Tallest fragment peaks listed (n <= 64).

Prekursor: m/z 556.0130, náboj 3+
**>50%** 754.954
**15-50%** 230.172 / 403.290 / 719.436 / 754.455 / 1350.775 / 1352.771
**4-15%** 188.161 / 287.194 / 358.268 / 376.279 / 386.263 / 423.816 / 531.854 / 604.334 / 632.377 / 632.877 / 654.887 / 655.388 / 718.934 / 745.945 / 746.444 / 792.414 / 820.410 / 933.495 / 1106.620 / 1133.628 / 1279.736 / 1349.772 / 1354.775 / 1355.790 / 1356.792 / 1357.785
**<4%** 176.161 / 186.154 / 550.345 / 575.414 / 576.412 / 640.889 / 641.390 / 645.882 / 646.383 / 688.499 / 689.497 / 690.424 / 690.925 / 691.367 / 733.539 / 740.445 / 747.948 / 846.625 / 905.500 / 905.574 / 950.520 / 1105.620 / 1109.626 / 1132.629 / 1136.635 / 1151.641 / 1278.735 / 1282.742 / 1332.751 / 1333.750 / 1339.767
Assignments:
mz,ion
376.28,y1 +K(tmt)
733.54,y2 +K(tmt)
846.63,y3 +L
423.82,y3++
531.85,y5++ +SE
640.89,y6++ +W(diox)
690.42,y7++ +V
287.19,b1 +(tmt)-G
386.26,b2 +V
604.33,b3 +W(diox)
691.37,b4 +S
820.41,b5 +E
933.50,b6 +L
645.88,b7++ +K(tmt)
632.38,y6-NH3++
358.27,a2
792.41,a5
905.50,a6
230.17,whole tag
632.88,y6-NH3++ iso1
641.39,y6++ iso1
646.38,b7++ iso1
690.93,y7++ iso1
Suggested sequence: (tmt)-GVW(diox)SELK(tmt)K(tmt) 0.90
Molecular formula: C68[13C]12H131N14[15N]3O20; Explained intensity: 29%; Protein's organism: Desulfitobacterium hafniense

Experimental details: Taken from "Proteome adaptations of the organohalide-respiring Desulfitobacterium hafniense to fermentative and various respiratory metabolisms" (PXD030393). Source species: Desulfitobacterium hafniense DCB-2. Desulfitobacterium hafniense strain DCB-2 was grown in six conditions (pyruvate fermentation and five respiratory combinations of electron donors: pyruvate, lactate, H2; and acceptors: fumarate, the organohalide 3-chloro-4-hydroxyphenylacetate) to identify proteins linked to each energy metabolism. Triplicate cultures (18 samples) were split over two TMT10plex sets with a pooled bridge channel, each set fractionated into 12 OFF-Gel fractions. Conditions of this sample: strain: DCB-2; material: cells; extract: OFF-Gel peptide fraction; fraction: 11. Proteins were cut into peptides with trypsin. The spectra come from Orbitrap Fusion Lumos, and fragmentation was by HCD.